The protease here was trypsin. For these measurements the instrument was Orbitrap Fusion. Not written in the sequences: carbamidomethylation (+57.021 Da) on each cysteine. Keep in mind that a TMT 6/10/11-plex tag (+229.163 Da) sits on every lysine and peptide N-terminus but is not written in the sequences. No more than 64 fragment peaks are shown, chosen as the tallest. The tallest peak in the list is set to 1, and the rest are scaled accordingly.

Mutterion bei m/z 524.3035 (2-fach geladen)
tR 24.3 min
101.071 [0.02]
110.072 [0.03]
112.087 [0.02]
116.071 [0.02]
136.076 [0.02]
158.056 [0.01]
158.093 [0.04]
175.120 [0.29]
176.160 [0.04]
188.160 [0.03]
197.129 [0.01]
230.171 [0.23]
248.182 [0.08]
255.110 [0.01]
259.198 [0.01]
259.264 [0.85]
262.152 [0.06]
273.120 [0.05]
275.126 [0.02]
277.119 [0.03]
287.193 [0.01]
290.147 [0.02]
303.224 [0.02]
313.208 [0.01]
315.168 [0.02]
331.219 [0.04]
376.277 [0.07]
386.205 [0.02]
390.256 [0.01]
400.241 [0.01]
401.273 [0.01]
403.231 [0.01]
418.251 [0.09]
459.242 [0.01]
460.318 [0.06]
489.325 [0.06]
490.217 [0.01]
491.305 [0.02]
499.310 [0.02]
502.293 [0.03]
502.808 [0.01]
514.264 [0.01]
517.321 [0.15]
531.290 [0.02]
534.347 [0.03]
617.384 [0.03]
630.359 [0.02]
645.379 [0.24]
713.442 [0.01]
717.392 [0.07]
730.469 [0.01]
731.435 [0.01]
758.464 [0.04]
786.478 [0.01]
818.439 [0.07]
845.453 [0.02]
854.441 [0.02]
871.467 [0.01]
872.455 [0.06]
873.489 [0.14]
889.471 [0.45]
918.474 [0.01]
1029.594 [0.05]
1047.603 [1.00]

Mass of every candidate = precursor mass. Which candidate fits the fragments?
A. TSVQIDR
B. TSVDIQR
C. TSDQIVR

Candidate A. Count of matched b and y ions: 12 for A, 8 for B and 6 for C.

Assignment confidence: secure
Labelled peaks:
101.071: imm(Q)
112.087: imm(R-NH3)
158.093: y1-NH3
175.120: y1
230.171: tag ion
273.120: y2-NH3
290.147: y2
303.224: a1
315.168: SVQ internal
331.219: b1
386.205: y3-NH3
390.256: a2
400.241: b2-H2O
403.231: y3
418.251: b2
489.325: a3
499.310: b3-H2O
514.264: y4-NH3
517.321: b3
531.290: y4
617.384: a4
630.359: y5
645.379: b4
717.392: y6
730.469: a5
758.464: b5
873.489: b6
1047.603: precursor